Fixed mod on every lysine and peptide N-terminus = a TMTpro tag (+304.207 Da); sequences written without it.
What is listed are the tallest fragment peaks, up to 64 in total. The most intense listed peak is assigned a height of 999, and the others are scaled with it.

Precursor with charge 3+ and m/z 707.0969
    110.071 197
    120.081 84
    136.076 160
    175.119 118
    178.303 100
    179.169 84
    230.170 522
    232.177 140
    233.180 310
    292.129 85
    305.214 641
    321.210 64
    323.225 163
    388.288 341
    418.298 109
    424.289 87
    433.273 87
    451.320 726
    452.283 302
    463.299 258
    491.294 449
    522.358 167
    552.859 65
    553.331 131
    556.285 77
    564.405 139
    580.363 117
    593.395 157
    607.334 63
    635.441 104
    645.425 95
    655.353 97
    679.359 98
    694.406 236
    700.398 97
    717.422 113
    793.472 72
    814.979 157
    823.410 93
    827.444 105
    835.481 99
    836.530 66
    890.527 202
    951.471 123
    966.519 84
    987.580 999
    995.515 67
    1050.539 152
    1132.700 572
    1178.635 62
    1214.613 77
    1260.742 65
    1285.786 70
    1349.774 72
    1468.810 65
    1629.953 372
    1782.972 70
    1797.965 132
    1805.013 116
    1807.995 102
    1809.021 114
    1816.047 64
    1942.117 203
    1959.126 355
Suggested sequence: FTFKPPVNEK
Confidence: 0.99
PTMs: only the fixed ones | Explained intensity: 37% | Cleavages seen: 9 of 9 | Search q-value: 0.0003 | From protein: unspecific monooxygenase (Cyp2j9, Q9CRQ9) | Location: 496-505 | Observed mass: 2118.269 Da | Residues whose order the peaks leave open: none
Fragment annotation:
987.580	y6
451.320	y1
305.214	whole tag
1132.700	b4
452.283	b1
694.406	y3
890.527	y5
553.331	b2
580.363	y2
700.398	b3
424.289	a1
120.081	imm. F
793.472	y4

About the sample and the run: organism=Mus musculus. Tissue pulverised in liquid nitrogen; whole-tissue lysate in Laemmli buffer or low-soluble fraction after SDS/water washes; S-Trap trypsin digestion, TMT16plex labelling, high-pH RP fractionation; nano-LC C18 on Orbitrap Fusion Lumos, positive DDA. Recorded for this sample: strain: C57BL/6J; genotype: wild type; mixed in run: ages 6, 15, 24 and 30 months. Enzyme: trypsin. Instrument: Orbitrap Fusion Lumos.